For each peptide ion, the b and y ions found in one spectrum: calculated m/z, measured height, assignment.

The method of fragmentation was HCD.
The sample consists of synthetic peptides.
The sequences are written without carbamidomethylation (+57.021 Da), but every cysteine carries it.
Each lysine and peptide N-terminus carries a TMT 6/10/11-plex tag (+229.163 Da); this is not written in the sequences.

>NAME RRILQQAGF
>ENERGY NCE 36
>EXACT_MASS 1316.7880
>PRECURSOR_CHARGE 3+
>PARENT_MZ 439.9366
m/z (Th) | intensity | annotation
--- | --- | ---
166.086 | 76 | y1+
223.108 | 29 | y2+
271.690 | 8 | b2++
328.232 | 3 | b3++
384.774 | 13 | b4++
386.271 | 4 | b1+
448.803 | 87 | b5++
512.833 | 100 | b6++
542.372 | 3 | b2+
548.351 | 22 | b7++
576.862 | 22 | b8++
768.541 | 1 | b4+
896.599 | 4 | b5+
$$$$

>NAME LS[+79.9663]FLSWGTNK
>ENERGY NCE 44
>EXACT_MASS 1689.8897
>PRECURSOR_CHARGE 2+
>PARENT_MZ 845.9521
m/z (Th) | intensity | annotation
--- | --- | ---
343.254 | 100 | b1+
376.276 | 80 | y1+
490.319 | 57 | y2+
510.253 | 3 | b2+
591.366 | 30 | y3+
648.388 | 72 | y4+
770.405 | 3 | b4+
834.467 | 29 | y5+
921.499 | 34 | y6+
1034.583 | 8 | y7+
1181.652 | 5 | y8+
$$$$

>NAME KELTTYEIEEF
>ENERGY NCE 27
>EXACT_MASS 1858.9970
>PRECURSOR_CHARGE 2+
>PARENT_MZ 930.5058
m/z (Th) | intensity | annotation
--- | --- | ---
166.086 | 9 | y1+
295.129 | 3 | y2+
424.171 | 2 | y3+
516.329 | 8 | b5++
537.255 | 1 | y4+
587.428 | 3 | b1+
597.860 | 13 | b6++
662.382 | 100 | b7++
716.471 | 3 | b2+
718.924 | 59 | b8++
783.445 | 83 | b9++
829.555 | 3 | b3+
847.966 | 64 | b10++
1031.650 | 3 | b5+
1194.714 | 3 | b6+
1323.756 | 8 | b7+
1436.840 | 4 | b8+
1565.883 | 2 | b9+
$$$$